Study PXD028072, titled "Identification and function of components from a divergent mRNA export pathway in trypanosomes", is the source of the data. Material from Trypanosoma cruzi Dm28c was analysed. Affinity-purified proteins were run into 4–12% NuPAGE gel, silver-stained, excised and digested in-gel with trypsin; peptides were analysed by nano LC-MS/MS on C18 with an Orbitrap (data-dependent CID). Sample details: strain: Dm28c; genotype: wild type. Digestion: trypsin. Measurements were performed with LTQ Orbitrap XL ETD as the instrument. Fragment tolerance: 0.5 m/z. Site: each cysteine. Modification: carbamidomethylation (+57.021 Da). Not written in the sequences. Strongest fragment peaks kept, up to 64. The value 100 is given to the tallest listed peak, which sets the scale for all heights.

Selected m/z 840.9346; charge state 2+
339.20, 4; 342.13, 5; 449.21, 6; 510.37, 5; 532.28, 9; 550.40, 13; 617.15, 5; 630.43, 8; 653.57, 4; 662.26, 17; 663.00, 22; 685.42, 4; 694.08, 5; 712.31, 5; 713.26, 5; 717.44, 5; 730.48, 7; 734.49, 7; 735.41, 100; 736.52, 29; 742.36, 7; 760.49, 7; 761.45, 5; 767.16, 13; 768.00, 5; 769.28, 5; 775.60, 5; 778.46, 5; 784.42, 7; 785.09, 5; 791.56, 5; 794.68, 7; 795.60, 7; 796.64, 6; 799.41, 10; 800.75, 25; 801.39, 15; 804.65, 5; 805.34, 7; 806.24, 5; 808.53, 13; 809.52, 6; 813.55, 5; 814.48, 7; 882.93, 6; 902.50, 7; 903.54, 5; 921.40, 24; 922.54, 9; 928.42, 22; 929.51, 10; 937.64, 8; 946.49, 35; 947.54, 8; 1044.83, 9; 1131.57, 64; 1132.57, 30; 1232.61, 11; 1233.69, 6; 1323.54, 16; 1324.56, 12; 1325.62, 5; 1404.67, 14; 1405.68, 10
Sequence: IYGDTPLWPQLYSK
Certainty: confident, 99%
Competing matches: none in contention
Modifications: none | Explained intensity: 57% | Bonds covered: 7 of 13 | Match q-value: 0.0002 | Species: Trypanosoma cruzi | Observed mass: 1679.855 Da
Annotated peaks: b4 (449.21), y4 (510.37), b5-H2O (532.28), b5 (550.40), y6-H2O (717.44), y6 (735.41), y6 isotope (736.52), b7-H2O (742.36), b7 (760.49), y13^2+ (784.42), y7 (921.40), y7 isotope (922.54), b8-H2O (928.42), b8-H2O isotope (929.51), b8 (946.49), b8 isotope (947.54), y9 (1131.57), y9 isotope (1132.57), y10 (1232.61), y10 isotope (1233.69), y12 (1404.67), y12 isotope (1405.68)